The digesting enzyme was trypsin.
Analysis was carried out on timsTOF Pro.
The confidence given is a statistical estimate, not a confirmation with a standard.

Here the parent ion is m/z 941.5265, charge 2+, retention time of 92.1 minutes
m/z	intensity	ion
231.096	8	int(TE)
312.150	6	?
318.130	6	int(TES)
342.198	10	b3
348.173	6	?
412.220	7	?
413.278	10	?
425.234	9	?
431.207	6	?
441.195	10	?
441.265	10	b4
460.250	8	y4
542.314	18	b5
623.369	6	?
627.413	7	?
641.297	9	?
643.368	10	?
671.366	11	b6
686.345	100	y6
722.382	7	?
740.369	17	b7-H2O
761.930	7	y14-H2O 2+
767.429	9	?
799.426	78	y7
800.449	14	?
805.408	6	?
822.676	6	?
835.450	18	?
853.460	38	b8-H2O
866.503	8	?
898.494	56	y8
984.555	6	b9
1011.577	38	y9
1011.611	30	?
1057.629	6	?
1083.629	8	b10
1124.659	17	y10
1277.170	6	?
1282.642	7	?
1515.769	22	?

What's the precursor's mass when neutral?
1881.038 Da, which is the difference m/z − 1.00728 multiplied by 2.

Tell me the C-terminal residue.
The residue is arginine (R).

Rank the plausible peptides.
1. IDIVTESLLVLPEGVER | 0.99

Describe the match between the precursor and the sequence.
m/z (calc) = 941.5302; error = -4.0 ppm.

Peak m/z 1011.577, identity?
m/z 1011.577 = y9; the last 9 residues (LVLPEGVER), charge 1+.